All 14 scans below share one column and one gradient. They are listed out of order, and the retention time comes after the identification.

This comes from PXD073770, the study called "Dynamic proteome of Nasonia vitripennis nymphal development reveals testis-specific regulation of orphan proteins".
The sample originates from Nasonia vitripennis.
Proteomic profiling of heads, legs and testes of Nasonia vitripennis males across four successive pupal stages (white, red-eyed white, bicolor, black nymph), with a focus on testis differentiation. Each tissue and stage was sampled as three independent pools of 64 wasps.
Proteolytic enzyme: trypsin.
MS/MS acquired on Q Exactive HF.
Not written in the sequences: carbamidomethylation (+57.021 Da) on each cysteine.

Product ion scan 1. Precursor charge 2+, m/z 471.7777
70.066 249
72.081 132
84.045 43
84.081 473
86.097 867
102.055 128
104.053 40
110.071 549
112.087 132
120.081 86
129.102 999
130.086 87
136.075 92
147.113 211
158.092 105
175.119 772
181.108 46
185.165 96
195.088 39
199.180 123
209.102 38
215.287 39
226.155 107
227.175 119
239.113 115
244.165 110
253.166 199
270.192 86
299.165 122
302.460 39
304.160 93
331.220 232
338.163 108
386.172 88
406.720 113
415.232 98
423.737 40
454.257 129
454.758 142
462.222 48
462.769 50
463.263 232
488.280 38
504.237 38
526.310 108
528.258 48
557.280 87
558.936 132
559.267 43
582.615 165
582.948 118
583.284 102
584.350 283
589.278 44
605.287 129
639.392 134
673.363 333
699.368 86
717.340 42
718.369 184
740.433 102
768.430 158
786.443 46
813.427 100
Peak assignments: y1 +R 175.12; y2 +E 304.16; y4 +AI 488.28; y6 +GQ 673.36; y7(2+) +R 415.23; b2 +LR 270.19; b5 +GQA 526.31; b6 +I 639.39; b7 +E 768.43; y1-17 158.09; y7-17(2+) 406.72; b2-17 253.17; precursor-18(2+) 462.77; precursor-17(2+) 463.26; immonium E-18 84.05; immonium L/I 86.10; immonium E 102.06; immonium R-17 112.09
Suggested sequence: LRGQAIER 99%
RT (min): 11.9

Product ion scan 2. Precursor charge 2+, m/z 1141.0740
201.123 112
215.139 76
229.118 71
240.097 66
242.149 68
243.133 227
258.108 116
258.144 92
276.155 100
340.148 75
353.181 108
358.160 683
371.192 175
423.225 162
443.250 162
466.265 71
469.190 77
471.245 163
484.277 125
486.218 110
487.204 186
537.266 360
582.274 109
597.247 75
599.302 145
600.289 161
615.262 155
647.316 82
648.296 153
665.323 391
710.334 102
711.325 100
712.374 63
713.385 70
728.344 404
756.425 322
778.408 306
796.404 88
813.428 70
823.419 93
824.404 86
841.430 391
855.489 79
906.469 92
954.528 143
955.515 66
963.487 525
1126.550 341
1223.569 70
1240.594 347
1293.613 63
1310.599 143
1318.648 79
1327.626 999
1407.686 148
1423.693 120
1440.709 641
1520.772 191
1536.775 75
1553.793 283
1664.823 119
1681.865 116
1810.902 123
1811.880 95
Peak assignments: y2 +EK 276.16; y3 +F 423.23; y4 +N 537.27; y5 +Q 665.32; y6 +I 778.41; y7 +Q 906.47; y8 +G 963.49; y9 +Y 1126.55; y10 +N 1240.59; y11 +S 1327.63; y12 +L 1440.71; y13 +L 1553.79; y14 +Q 1681.87; y15 +E 1810.90; b2 +IE 243.13; b3 +D 358.16; b4 +I 471.25; b5 +E 600.29; b6 +Q 728.34; b7 +L 841.43; b11 1318.65; y2-18 258.14; y5-18 647.32; y5-17 648.30; y10-17 1223.57; y11-17 1310.60; y12-17 1423.69; y13-17 1536.78; y14-17 1664.82; b3-18 340.15; b5-18 582.27; b6-18 710.33; b6-17 711.33; b7-18 823.42; b7-17 824.40; a2 215.14; a4 443.25; a7 813.43; internal-LS 201.12; internal-DI 229.12; internal-EQ-18 240.10; internal-QL 242.15; internal-EQ 258.11; internal-IEQ-18 353.18; internal-IEQ 371.19; internal-IEQL 484.28; internal-DIEQ 486.22; internal-EDIE 487.20
Suggested sequence: IEDIEQLLSNYGQIQNFEK 99%
RT (min): 86.2

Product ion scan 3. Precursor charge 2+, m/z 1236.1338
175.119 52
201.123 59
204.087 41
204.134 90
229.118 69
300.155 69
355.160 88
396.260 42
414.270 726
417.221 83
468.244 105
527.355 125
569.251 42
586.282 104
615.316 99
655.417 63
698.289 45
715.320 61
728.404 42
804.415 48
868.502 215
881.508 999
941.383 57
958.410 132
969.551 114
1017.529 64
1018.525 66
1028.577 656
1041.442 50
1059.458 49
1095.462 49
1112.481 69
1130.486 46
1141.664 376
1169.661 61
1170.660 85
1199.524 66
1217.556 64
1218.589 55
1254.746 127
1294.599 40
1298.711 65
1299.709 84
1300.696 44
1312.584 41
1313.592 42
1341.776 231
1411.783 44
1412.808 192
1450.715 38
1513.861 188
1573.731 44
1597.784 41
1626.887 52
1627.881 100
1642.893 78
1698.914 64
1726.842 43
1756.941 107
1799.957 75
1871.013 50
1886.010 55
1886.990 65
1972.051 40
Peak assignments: y2 +GK 204.13; y4 +PL 414.27; y5 +L 527.36; y6 +Q 655.42; y8 +PE 881.51; y9 +F 1028.58; y10 +I 1141.66; y11 +I 1254.75; y12 +S 1341.78; y13 +A 1412.81; y14 +T 1513.86; y15 +E 1642.89; y16 +N 1756.94; b2 +DI 229.12; b3 +A 300.16; b6 +TNA 586.28; b7 +E 715.32; b9 +NE 958.41; b10 +T 1059.46; b11 +A 1130.49; y4-18 396.26; b6-17 569.25; b9-17 941.38; b10-18 1041.44; b11-18 1112.48; b12-18 1199.52; b13-17 1313.59; b15-17 1573.73; a2 201.12; internal-PEQ 355.16; internal-PEQL 468.24
Suggested sequence: DIATNAENETASIIFPEQLPLGK 99%
RT (min): 86.0

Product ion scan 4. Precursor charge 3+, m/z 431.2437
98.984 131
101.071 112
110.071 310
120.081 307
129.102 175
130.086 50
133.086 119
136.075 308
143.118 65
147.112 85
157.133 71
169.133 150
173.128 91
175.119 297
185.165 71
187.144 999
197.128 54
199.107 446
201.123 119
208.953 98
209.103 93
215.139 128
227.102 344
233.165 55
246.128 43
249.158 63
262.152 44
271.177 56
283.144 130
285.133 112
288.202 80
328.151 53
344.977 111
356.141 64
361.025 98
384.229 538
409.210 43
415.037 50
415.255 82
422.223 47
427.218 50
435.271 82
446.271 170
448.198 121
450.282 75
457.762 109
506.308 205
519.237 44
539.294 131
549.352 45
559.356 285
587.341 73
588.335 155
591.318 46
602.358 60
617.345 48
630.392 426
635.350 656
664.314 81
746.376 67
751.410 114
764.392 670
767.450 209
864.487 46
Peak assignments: y1 +R 175.12; y2 +I 288.20; y4 +SA 446.27; y5 +L 559.36; y6 +A 630.39; y7 +H 767.45; y7(2+) 384.23; y8(2+) +F 457.76; y9(2+) +Y 539.29; b2 +TL 215.14; y2-17 271.18; b2-18 197.13; a2 187.14; internal-LS-28 173.13; internal-LS 201.12; internal-HA 209.10; internal-FH 285.13; internal-YFH 448.20; internal-YFHA 519.24; immonium H 110.07; immonium F 120.08; immonium Y 136.08
Suggested sequence: TLYFHALSAIR 99%
RT (min): 59.3

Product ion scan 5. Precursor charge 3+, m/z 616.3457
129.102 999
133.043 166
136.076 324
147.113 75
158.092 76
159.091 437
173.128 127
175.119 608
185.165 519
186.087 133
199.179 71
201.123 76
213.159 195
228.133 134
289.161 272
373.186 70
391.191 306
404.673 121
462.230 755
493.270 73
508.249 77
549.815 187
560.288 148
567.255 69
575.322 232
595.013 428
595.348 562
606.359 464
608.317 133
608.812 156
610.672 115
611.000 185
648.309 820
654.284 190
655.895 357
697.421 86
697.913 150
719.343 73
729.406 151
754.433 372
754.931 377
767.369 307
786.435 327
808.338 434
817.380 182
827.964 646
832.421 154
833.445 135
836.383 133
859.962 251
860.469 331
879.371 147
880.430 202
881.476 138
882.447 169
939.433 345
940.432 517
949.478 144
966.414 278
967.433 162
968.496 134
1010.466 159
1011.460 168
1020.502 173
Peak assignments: y1 +R 175.12; y8(2+) 493.27; y9(2+) +I 549.82; y10(2+) +I 606.36; y11(2+) +V 655.90; y12(2+) +M(+15.99) 729.41; y13(2+) +N 786.44; y14(2+) +F 859.96; y1-17 158.09; y7-17 881.48; y13-64(2+) 754.43; b3-17 373.19; b14-18(2+) 827.96; precursor-64(3+) 595.01; precursor-17(3+) 610.67; precursor-64(3+)+i 595.35; y13-64(2+)+i 754.93; y14(2+)+i 860.47
Suggested sequence: KFNM(+15.99)VIISPILERDR 99%
Probable co-eluting peptide: LSNSHDLLSACWASER [z=3] - b2 201.12; y3 391.19; y4 462.23; y5 648.31; b6 654.28; b7 767.37; y6 808.34; y7 879.37; y8 966.41
RT (min): 54.9

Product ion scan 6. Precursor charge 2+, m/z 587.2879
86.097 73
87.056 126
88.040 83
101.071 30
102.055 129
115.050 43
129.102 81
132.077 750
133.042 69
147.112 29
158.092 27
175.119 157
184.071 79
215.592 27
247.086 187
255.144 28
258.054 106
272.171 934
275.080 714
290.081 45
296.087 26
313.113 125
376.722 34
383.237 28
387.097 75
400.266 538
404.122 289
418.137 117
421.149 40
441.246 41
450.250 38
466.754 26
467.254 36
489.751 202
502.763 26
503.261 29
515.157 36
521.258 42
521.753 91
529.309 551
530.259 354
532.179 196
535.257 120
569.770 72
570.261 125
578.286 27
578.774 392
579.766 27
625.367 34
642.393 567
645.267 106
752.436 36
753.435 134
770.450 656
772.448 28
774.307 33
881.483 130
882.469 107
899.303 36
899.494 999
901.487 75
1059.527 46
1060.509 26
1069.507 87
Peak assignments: y1 +R 175.12; y2 +P 272.17; y3 +K 400.27; y4 +E 529.31; y5 +L 642.39; y6 +Q 770.45; y7 +E 899.49; y7(2+) 450.25; y8 +C 1059.53; b2 +NC 275.08; b3 +E 404.12; b4 +Q 532.18; b5 +L 645.27; b6 +E 774.31; y1-17 158.09; y2-17 255.14; y3-17 383.24; y5-17 625.37; y6-18 752.44; y6-18(2+) 376.72; y7-18 881.48; y7-17 882.47; y7-18(2+) 441.25; y8-18(2+) 521.26; y8-17(2+) 521.75; b2-17 258.05; b3-17 387.10; b4-17 515.16; a1 87.06; a2 247.09; precursor-18(2+) 578.29; precursor-17(2+) 578.77; internal-CE 290.08; internal-CEQ 418.14; immonium L/I 86.10; immonium Q 101.07; immonium E 102.06; immonium C(cam) 133.04
Suggested sequence: NCEQLEKPR 99%
RT (min): 12.8

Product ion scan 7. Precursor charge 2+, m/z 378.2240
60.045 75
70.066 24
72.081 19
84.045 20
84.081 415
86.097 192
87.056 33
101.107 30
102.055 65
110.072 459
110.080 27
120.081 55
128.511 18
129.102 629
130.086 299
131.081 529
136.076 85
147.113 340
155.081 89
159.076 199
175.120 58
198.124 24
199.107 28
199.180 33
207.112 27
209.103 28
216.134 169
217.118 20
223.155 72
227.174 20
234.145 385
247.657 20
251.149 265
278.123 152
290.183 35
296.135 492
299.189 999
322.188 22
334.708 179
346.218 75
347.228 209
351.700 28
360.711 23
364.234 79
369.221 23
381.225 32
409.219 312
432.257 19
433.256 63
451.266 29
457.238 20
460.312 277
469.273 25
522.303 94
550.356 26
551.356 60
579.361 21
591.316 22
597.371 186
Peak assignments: y1 +K 147.11; y2 +S 234.15; y3 +I 347.23; y4 +L 460.31; y5 +H 597.37; y5(2+) 299.19; y6(2+) +A 334.71; b2 +SA 159.08; b3 +H 296.14; b4 +L 409.22; b5 +I 522.30; y1-18 129.10; y1-17 130.09; y2-18 216.13; y2-17 217.12; y5-18 579.36; y5-18(2+) 290.18; b3-18 278.12; a1 60.05; a2 131.08; a4 381.23; precursor-18(2+) 369.22; internal-LI-28 199.18; internal-AH 209.10; internal-HL-28 223.16; internal-LI 227.17; internal-HL 251.15; internal-AHL 322.19; internal-HLI 364.23; internal-HLIS 451.27; immonium K-17 84.08; immonium L/I 86.10; immonium K 101.11; immonium H 110.07
Suggested sequence: SAHLISK 99%
RT (min): 11.2

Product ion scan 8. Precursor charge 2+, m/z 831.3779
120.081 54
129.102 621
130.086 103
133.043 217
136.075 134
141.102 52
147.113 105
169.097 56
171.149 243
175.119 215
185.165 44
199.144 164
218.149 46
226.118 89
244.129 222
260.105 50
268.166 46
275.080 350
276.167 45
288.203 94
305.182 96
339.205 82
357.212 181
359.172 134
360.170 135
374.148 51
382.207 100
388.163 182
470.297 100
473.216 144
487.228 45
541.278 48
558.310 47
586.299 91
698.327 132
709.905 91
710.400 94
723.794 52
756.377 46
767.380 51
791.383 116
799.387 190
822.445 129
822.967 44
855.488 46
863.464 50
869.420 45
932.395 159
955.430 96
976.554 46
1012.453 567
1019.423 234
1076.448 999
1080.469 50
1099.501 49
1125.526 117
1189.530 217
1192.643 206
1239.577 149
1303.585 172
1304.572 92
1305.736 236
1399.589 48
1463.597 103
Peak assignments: y1 +R 175.12; y2 +L 288.20; y5 +SCY 698.33; y7 +SM(+15.99) 932.40; y8 +S 1019.42; y9 +G 1076.45; y10 +I 1189.53; y11 +N 1303.59; y12 +C 1463.60; b2 +VV 199.14; b3 +C 359.17; b4 +N 473.22; b5 +I 586.30; y8-64 955.43; y9-64 1012.45; y10-64 1125.53; y11-64 1239.58; y12-17(2+) 723.79; a2 171.15; internal-VCN 374.15; internal-CNI 388.16; internal-VCNI 487.23; immonium C(cam) 133.04; immonium Y 136.08
Suggested sequence: VVCNIGSSM(+15.99)SCYLR 99%
RT (min): 46.4

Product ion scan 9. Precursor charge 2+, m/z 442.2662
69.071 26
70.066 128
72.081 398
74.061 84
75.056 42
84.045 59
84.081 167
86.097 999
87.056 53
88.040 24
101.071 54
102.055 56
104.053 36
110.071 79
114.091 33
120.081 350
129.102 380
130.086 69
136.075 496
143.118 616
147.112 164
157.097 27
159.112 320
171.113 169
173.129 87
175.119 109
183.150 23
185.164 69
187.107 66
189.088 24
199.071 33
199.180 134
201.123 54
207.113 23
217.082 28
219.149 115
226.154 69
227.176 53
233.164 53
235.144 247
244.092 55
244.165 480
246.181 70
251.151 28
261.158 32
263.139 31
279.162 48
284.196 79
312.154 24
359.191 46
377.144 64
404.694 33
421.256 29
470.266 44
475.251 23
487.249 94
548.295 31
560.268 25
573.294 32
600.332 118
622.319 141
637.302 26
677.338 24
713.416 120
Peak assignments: y1 +K 147.11; y2 +P 244.17; y3 +D 359.19; y4 +Q 487.25; y5 +I 600.33; y6 +L 713.42; b2 +GI 171.11; b3 +L 284.20; y1-18 129.10; y1-17 130.09; y2-18 226.15; a2 143.12; immonium P 70.07; immonium Q-17 84.05; immonium K-17 84.08; immonium L/I 86.10; immonium D 88.04; immonium Q 101.07
Suggested sequence: GILIQDPK 99%
RT (min): 39.7

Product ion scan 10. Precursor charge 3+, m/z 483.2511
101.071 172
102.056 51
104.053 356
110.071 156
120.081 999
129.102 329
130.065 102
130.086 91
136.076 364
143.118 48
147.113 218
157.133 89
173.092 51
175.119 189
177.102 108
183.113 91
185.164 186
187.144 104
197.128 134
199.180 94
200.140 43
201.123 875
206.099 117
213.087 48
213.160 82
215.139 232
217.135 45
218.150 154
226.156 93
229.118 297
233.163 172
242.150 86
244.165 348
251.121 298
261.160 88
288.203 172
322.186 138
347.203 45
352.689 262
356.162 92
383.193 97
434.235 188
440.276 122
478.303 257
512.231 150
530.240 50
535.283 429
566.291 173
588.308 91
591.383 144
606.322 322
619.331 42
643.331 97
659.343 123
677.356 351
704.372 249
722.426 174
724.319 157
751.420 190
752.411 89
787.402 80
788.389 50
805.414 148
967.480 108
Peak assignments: y1 +R 175.12; y3 +AT 347.20; y4 +S 434.24; y5 +T 535.28; y6 +A 606.32; y7 +A 677.36; y8 +Q 805.41; b2 +DL 229.12; b5 +ETA 530.24; b6 +L 643.33; y6-18 588.31; y7-18 659.34; y8-18 787.40; y8-17 788.39; b5-18 512.23; a2 201.12; immonium Q 101.07; immonium E 102.06
Suggested sequence: DLETALQAATSATR 99%
RT (min): 77.7

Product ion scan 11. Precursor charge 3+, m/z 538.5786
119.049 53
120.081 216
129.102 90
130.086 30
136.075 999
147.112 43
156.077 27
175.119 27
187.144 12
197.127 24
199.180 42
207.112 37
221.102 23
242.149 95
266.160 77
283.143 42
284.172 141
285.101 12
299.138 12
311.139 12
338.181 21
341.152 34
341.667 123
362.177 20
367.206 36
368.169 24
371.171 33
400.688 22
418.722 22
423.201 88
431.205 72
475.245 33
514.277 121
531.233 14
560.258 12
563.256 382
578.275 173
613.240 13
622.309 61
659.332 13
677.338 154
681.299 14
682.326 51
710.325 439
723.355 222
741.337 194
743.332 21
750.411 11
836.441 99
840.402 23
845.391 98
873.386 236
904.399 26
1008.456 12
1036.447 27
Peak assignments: y1 +K 147.11; y2 +H 284.17; y3 +M(+15.99) 431.21; y4 +F 578.28; y5 +Y 741.34; y5(2+) 371.17; y6 +Y 904.40; b5 563.26; b6 +F 710.33; b7 +Y 873.39; b8 +Y 1036.45; y1-18 129.10; y1-17 130.09; y2-18 266.16; y3-64 367.21; y4-64 514.28; y5-64 677.34; y6-64 840.40; a2 207.11; a6 682.33; a7 845.39; a8 1008.46; internal-FY-28 283.14; internal-M(+15.99)H 285.10; internal-FY 311.14; immonium F 120.08; immonium Y 136.08
Suggested sequence: SFRGDFYYFM(+15.99)HK 99%
RT (min): 48.9

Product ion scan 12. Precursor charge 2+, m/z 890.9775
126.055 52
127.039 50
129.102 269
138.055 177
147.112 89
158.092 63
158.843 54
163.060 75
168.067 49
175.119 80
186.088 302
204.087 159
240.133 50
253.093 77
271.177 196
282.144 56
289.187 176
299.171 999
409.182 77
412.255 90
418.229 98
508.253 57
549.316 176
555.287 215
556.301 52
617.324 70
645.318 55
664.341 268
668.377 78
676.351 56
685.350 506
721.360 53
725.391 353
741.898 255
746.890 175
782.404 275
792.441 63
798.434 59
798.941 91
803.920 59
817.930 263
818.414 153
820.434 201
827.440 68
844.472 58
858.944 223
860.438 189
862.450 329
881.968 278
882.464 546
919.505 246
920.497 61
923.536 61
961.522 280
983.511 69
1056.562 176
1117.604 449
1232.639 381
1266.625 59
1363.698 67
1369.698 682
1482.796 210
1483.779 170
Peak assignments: y1 +K 147.11; y3 +AA 289.19; y4 +E 418.23; y5 +H 555.29; y6 +L 668.38; y7 +G 725.39; y8 +H 862.45; y9 +V 961.52; y11 +GV 1117.60; y12 +D 1232.64; y13 +H 1369.70; y13(2+) 685.35; y14 +I 1482.80; y14(2+) 741.90; y15(2+) +L 798.43; b2 +NA 186.09; b3 +L 299.17; b4 +I 412.26; b5 +H 549.32; b6 +D 664.34; b7 +G 721.36; b8 +V 820.43; b9 +V 919.51; b10 +H 1056.56; b14(2+) 746.89; b15(2+) +A 782.40; b16(2+) +A 817.93; y1-18 129.10; y13-18(2+) 676.35; b3-17 282.14; a2 158.09; a3 271.18; a8 792.44; precursor-18(2+) 881.97; precursor-17(2+) 882.46; internal-HD 253.09; internal-HDGV 409.18; y15(2+)+i 798.94
Suggested sequence: NALIHDGVVHGLHEAAK 99%
RT (min): 32.1

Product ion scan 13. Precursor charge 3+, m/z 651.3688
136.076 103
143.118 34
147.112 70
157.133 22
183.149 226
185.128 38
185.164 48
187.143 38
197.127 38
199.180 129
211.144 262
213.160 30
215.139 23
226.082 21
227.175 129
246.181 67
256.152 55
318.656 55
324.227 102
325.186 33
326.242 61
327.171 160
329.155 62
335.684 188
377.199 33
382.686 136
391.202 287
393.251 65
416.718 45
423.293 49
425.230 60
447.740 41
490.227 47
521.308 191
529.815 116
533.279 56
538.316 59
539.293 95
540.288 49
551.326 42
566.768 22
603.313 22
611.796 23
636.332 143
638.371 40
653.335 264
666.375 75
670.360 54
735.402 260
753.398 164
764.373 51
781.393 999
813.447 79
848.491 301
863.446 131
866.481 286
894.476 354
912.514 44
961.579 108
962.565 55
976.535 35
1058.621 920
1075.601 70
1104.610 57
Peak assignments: y1 +K 147.11; y2 +V 246.18; y3 +F 393.25; y3(2+) 197.13; y5 +GA 521.31; y6 +D 636.33; y7 +V 735.40; y8 +I 848.49; y9 +L 961.58; y10 +P 1058.62; y10(2+) 529.82; b3 +DGR 329.16; b5 +PL 539.29; b6 +N 653.34; b6(2+) 327.17; b7 +Q 781.39; b7(2+) 391.20; b8 +I 894.48; b8(2+) 447.74; b10 +PL 1104.61; b6-17(2+) 318.66; b7-17 764.37; b7-17(2+) 382.69; a7 753.40; a8 866.48; internal-PL-28 183.15; internal-IV-28 185.16; internal-LI-28 199.18; internal-PL 211.14; internal-IV 213.16; internal-LI 227.18; internal-IPL 324.23; internal-PLN 325.19; internal-LIV 326.24; internal-PLIV 423.29
Suggested sequence: DGRPLNQIPLIVDGAFVK 99%
RT (min): 81.5

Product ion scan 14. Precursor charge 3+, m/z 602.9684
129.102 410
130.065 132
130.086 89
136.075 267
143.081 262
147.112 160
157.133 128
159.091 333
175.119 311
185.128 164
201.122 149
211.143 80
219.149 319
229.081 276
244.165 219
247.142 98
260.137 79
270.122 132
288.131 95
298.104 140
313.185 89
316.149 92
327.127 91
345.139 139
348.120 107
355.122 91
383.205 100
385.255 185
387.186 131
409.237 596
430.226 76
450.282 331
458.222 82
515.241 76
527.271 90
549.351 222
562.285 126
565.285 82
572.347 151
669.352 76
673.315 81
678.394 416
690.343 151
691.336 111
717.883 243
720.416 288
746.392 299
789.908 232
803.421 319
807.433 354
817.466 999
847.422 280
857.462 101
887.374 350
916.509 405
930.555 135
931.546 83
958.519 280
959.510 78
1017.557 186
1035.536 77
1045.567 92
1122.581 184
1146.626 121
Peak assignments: y1 +R 175.12; y3 +FK 450.28; y4 +V 549.35; y5 +E 678.39; y6 +E 807.43; y8 +DI 1035.54; y9 +S 1122.58; y11(2+) +SK 669.35; y12(2+) +P 717.88; y13(2+) +G 746.39; y14(2+) +S 789.91; y15(2+) +D 847.42; y15(3+) 565.29; b2 +(+42.01)-AD 229.08; b9 887.37; b3-18 298.10; b4-18 355.12; internal-PSK 313.19; internal-SDI 316.15; internal-PSKSD 515.24
Suggested sequence: (+42.01)-ADSGPSKSDIEEVFKR 99%
Probable co-eluting peptide: AASDIAMTDLPPTHPIR [z=3] - b2 143.08; b4 345.14; y3 385.26; b5 458.22; y6 720.42; y7 817.47; y8 930.56; y10 1146.63
RT (min): 54.3